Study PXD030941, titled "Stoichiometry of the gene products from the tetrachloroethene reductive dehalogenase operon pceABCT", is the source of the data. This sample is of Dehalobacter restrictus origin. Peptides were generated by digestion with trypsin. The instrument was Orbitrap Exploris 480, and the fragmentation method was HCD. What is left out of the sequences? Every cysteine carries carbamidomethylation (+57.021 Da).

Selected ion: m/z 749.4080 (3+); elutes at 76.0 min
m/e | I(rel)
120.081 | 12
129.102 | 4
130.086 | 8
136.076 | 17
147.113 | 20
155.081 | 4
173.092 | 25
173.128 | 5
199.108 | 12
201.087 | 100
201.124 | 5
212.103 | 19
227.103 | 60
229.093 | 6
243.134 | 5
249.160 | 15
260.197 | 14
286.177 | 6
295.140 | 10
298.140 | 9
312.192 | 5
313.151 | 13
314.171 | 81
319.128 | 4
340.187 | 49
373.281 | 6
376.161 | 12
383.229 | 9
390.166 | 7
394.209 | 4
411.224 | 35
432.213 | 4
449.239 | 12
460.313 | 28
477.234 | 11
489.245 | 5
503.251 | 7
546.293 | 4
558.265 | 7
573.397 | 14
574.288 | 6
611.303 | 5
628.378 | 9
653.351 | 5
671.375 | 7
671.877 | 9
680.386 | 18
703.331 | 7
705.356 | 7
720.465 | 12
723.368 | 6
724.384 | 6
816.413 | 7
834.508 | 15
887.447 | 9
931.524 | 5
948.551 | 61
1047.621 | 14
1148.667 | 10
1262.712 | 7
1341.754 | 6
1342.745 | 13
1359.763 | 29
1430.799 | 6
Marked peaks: 201.087 is b2, 314.171 is b3, 948.551 is y8, 227.103 is int PE, 340.187 is int PEI, 411.224 is int PEIA, 1359.763 is y12, 460.313 is y4, 173.092 is a2, 147.113 is y1, 212.103 is int PN, 680.386 is y12(2+), 136.076 is imm Y, 834.508 is y7, 573.397 is y5, 260.197 is y2, 1047.621 is y9, 313.151 is int PNT, 1342.745 is y12-NH3, 720.465 is y6, 449.239 is a4, 120.081 is imm F, 199.108 is int PE-CO, 376.161 is int NNF, 477.234 is b4, 1148.667 is y10, 295.140 is int PNT-H2O, 671.877 is y12-NH3(2+), 887.447 is b8, 130.086 is y1-NH3, 390.166 is int YPE, 1262.712 is y11, 703.331 is b6, 816.413 is b7, 503.251 is int ELYP, 671.375 is y12-H2O(2+), 286.177 is a3, 574.288 is b5, 229.093 is int NN, 1430.799 is y13, 373.281 is y3, 1341.754 is y12-H2O, 931.524 is y8-NH3, 489.245 is int NNFI, 173.128 is int TV-CO, 243.134 is int EL, 201.124 is int TV, 129.102 is y1-H2O, 546.293 is a5
Likeliest peptide: AELYPEIAPNTVNNFISLIK (99%)
Calculated monoisotopic mass: 2245.1994 Da
Mass error: +1.2 ppm
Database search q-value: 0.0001
Source protein: Peptidyl-prolyl cis-trans isomerase (GQ588_03165, A0A857DGW0)
Location: 18-37
Organism: Dehalobacter restrictus
Precursor neutral mass: 2245.202 Da
Residues whose order the peaks leave open: A1-E2